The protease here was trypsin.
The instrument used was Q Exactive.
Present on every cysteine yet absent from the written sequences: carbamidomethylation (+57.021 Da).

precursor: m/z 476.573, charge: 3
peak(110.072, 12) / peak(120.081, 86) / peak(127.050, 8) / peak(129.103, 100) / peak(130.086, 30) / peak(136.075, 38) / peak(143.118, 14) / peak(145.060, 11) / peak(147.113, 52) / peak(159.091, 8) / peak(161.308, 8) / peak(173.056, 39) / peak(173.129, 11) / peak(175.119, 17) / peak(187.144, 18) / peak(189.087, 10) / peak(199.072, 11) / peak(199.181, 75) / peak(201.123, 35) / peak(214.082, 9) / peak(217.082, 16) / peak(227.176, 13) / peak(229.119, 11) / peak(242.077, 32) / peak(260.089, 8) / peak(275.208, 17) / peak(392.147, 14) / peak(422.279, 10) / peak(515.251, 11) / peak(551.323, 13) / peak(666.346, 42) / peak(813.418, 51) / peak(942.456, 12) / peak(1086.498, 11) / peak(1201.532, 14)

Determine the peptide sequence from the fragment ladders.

Converting the precursor at m/z 476.573 (3+) to neutral mass gives 1426.697 Da.

y series read C-terminus first; origin at water plus a proton (19.018):
y1 147.113: +128.095 = K
y2 275.208: +128.095 = K
y3 422.279: +147.071 = F
y4 551.323: +129.044 = E
y5 666.346: +115.023 = D
y6 813.418: +147.072 = F
y7 942.456: +129.038 = E
y9 1086.498: +144.042 = a gap, perhaps G + S
y10 1201.532: +115.034 = D
Intact peptide (MH+) less the final y ion: 226.17 = possibly L/I + L/I

What the steps support is <gap 226.17>D<gap 144.042>EFDEFKK; they leave the rest open.

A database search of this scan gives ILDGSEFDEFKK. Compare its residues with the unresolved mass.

IL accounts for the 226.17 gap (calc. 226.168).
GS accounts for the 144.042 gap (calc. 144.053).
Total: 1426.698 Da calculated, 1426.697 Da from the precursor.

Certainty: 0.99
Annotated peaks: 120.081 = Imm-F | 127.050 = int GS-H2O | 129.103 = y1-H2O | 130.086 = y1-NH3 | 145.060 = int GS | 147.113 = y1 | 173.056 = int DG | 189.087 = int SE-CO | 199.072 = int SE-H2O | 199.181 = a2 | 201.123 = int LD-CO | 217.082 = int SE | 227.176 = b2 | 229.119 = int LD | 242.077 = int DGS-H2O | 260.089 = int DGS | 275.208 = y2 | 392.147 = int EFD | 422.279 = y3 | 515.251 = y8²⁺ | 551.323 = y4 | 666.346 = y5 | 813.418 = y6 | 942.456 = y7 | 1086.498 = y9 | 1201.532 = y10